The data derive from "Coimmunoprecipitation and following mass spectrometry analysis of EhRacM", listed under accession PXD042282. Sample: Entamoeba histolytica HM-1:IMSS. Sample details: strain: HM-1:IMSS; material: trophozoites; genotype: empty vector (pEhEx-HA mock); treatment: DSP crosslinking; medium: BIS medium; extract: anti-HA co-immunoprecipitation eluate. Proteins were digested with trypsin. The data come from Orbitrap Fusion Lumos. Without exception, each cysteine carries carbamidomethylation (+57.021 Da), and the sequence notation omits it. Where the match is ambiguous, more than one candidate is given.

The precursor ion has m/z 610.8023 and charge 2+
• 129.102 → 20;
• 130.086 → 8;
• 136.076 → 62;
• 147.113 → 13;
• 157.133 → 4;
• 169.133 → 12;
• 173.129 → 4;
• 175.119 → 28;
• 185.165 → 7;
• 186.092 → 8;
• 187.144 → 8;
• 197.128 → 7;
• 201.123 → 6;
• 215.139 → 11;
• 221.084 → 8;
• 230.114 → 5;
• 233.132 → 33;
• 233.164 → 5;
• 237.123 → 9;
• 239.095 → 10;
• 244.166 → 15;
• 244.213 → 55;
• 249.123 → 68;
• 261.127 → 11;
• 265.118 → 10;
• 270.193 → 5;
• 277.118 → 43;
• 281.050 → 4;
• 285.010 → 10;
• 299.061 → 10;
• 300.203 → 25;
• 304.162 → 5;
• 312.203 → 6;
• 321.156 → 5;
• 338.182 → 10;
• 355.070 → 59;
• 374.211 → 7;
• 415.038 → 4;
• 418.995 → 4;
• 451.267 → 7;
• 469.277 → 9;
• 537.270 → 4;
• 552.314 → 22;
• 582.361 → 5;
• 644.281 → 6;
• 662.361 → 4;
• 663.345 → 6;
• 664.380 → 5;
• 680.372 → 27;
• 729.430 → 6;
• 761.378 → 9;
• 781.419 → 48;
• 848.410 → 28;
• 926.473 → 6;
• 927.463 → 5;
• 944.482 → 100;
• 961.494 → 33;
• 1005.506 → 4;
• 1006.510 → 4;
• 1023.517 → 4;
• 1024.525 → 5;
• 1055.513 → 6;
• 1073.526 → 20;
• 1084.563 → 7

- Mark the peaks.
  175.119 (y1 +R), 338.182 (y2 +Y), 451.267 (y3 +I), 552.314 (y4 +T), 680.372 (y5 +Q), 781.419 (y6 +T), 944.482 (y7 +Y), 1073.526 (y8 +E), 537.270 (y8²⁺), 277.118 (b2 +FE), 321.156 (y2-NH3), 662.361 (y5-H2O), 663.345 (y5-NH3), 926.473 (y7-H2O), 927.463 (y7-NH3), 1055.513 (y8-H2O), 249.123 (a2), 187.144 (int(TI-CO)), 197.128 (int(TI-H2O)), 215.139 (int(TI)), 230.114 (int(TQ)), 237.123 (int(YT-CO)), 265.118 (int(YT)), 136.076 (imm. Y)

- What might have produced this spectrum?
  FEYTQTIYR
Estimated confidence: 99%
Apparently also in the isolation window: M[Oxidation]ILSNTLEER/2 at m/z 611.31, with 261.127 (b2), 304.162 (y2), 374.211 (b3), 761.378 (y6), 848.410 (y7), 961.494 (y8)